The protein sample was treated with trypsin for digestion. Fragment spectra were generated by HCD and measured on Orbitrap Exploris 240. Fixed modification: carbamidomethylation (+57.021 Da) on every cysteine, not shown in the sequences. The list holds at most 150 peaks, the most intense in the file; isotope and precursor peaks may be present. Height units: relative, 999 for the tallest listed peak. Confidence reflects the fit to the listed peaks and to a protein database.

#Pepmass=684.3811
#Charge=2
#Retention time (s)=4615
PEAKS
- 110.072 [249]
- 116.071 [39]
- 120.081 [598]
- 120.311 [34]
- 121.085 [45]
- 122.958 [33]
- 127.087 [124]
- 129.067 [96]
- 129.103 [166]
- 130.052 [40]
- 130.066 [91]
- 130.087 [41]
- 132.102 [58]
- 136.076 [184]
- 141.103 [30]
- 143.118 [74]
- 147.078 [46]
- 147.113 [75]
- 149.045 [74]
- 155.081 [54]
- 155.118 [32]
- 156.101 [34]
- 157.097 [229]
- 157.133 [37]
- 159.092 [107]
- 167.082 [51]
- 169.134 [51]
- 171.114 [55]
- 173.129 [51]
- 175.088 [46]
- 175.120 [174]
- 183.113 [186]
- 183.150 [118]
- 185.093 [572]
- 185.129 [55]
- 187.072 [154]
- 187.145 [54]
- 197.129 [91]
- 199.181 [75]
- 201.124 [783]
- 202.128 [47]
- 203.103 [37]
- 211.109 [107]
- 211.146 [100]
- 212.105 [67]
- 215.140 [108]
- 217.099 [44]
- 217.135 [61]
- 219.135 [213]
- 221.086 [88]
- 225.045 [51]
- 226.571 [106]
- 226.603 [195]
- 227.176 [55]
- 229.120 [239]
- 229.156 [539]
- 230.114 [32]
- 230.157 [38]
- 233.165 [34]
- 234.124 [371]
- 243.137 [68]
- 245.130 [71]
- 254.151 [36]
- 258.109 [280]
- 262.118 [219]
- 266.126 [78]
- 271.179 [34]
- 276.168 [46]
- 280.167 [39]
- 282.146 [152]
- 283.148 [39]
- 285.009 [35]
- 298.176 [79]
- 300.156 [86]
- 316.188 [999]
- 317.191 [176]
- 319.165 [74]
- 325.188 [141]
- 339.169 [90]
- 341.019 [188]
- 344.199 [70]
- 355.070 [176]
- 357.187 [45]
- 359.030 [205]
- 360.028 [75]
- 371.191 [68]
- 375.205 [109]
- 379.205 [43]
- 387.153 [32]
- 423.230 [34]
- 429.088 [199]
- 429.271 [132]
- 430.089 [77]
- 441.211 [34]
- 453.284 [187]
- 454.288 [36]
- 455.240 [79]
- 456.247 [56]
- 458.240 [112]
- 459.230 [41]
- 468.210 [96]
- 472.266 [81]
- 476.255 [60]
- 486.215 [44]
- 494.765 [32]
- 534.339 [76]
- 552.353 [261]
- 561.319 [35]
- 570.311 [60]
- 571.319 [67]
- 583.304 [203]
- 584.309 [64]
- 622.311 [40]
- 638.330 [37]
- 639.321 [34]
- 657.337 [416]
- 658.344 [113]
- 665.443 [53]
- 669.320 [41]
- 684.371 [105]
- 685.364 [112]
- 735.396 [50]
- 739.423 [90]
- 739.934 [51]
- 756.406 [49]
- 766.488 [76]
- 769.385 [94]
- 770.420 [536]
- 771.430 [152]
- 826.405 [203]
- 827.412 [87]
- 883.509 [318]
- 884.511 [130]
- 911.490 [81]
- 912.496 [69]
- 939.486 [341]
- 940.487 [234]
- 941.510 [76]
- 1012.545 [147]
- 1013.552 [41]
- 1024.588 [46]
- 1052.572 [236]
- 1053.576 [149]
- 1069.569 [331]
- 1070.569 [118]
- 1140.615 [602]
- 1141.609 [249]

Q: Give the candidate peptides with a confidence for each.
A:
1) GFLHQWGILPSL | secure

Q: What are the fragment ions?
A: 110.072 -> imm H | 120.081 -> imm F | 121.085 -> imm F M+1 | 132.102 -> y(1) | 159.092 -> imm W | 201.124 -> y(2)-H2O | 202.128 -> y(2)-H2O M+1 | 219.135 -> y(2) | 298.176 -> y(3)-H2O | 316.188 -> y(3) | 317.191 -> y(3) M+1 | 429.271 -> y(4) | 455.240 -> b(4) | 583.304 -> b(5) | 584.309 -> b(5) M+1 | 769.385 -> b(6) | 826.405 -> b(7) | 827.412 -> b(7) M+1 | 911.490 -> a(8) | 912.496 -> a(8) M+1 | 939.486 -> b(8) | 940.487 -> b(8) M+1 | 1052.572 -> b(9) | 1053.576 -> b(9) M+1

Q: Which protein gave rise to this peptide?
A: Ferrochelatase-2, chloroplastic (FC2, O04921), residues 501 to 512 (not unique: other genes encoding it, 1).